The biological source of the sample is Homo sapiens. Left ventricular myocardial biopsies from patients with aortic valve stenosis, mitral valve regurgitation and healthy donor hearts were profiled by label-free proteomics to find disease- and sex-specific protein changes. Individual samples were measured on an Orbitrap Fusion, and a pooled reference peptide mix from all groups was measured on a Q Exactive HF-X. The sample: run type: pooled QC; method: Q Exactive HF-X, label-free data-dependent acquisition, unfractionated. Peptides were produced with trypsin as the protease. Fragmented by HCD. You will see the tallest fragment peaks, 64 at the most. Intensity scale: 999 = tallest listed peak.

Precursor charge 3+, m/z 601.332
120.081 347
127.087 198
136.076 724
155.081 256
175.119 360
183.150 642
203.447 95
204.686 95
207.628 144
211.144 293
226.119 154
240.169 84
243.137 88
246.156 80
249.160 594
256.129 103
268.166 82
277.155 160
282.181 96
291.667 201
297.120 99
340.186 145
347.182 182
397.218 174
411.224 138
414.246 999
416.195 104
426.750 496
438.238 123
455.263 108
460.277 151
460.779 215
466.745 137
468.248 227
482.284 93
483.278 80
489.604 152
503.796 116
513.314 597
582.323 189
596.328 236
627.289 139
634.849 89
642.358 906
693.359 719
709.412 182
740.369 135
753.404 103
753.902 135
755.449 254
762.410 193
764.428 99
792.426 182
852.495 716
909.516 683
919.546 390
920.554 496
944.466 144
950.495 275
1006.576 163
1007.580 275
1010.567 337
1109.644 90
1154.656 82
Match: PLAEGPQVTGPIEVPAAR, near certain, 99%
Cleavages seen: 14 of 17 | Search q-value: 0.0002 | Organism: Homo sapiens | Measured neutral mass: 1800.974 Da
Fragment annotation: int(GP-CO) 127.087, int(GP) 155.081, y1 175.119, a2 183.150, y4^2+ 207.628, b2 211.144, int(PQ) 226.119, y2 246.156, int(TGP) 256.129, int(GPI) 268.166, b3 282.181, int(PIE) 340.186, y4-NH3 397.218, b4 411.224, y4 414.246, y8^2+ 426.750, y9^2+ 455.263, b5 468.248, y5 513.314, y6 642.358, b7 693.359, y7 755.449, a8 764.428, b8 792.426, y8 852.495, y9 909.516, b10 950.495, y10 1010.567, y11 1109.644